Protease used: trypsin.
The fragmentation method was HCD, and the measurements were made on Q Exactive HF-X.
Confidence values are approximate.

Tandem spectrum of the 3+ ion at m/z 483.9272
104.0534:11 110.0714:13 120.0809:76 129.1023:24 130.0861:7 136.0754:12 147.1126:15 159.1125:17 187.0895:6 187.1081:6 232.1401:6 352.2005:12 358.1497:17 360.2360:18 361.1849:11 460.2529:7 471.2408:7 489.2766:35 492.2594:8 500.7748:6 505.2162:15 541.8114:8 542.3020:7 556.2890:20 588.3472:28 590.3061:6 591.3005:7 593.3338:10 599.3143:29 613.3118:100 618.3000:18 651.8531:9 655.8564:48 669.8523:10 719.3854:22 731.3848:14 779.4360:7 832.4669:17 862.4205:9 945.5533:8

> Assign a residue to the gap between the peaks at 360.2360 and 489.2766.
A gap of 129.0406 fits glutamate (E), residue mass 129.0426.

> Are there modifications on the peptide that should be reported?
The answer is no.

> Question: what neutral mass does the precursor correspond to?
Take the m/z, subtract 1.00728, multiply what remains by 3, and you get 1448.760 Da.

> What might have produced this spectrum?
FGYHIIMVEGRK 99%

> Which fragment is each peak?
120.0809 = imm. F; 489.2766 = y4; 588.3472 = y5; 129.1023 = y1-H2O; 719.3854 = y6; 360.2360 = y3; 618.3000 = b5; 832.4669 = y7; 358.1497 = internal GYH; 505.2162 = b4; 147.1126 = y1; 731.3848 = b6; 110.0714 = imm. H; 136.0754 = imm. Y; 104.0534 = imm. M; 651.8531 = y11^2; 862.4205 = b7; 541.8114 = y9^2; 945.5533 = y8; 130.0861 = y1-NH3; 590.3061 = a5; 187.0895 = b2-H2O

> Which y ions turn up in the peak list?
y1, y3, y4, y5, y6, y7, y8, y9 and y11.